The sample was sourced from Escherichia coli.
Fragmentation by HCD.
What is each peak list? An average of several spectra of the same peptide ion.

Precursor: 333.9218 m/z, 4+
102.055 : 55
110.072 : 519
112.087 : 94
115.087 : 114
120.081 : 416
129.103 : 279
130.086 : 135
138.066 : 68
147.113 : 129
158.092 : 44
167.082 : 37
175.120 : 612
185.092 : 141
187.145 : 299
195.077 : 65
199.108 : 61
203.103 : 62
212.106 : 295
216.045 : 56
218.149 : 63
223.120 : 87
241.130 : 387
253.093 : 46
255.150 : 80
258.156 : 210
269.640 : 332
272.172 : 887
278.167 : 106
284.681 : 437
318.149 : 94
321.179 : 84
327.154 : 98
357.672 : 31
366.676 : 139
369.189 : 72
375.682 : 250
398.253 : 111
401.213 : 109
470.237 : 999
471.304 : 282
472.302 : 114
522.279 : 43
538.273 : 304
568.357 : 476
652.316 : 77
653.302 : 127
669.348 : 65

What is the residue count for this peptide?
Residues: 11.

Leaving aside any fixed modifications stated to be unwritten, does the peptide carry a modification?
Yes. Reportable: deamidation on N7.

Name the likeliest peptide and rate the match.
TRPDLPN[Deamidated]HEPR
Assignment confidence: high

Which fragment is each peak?
- 102.055: imm. E
- 110.072: imm. H
- 112.087: imm. R-NH3
- 158.092: y1-NH3+
- 175.120: y1+
- 241.130: b2-NH3+
- 253.093: int N[Deamidated]H
- 258.156: b2+
- 269.640: y4++
- 272.172: y2+
- 318.149: y5-H2O++
- 327.154: y5++
- 366.676: y6-H2O++
- 369.189: int RPD
- 375.682: y6++
- 401.213: y3+
- 470.237: b4+
- 538.273: y4+
- 653.302: y5+

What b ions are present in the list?
b2 and b4.

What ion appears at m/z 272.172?
That's y2+ at m/z 272.172, in other words the last 2 residues (PR), charge 1+.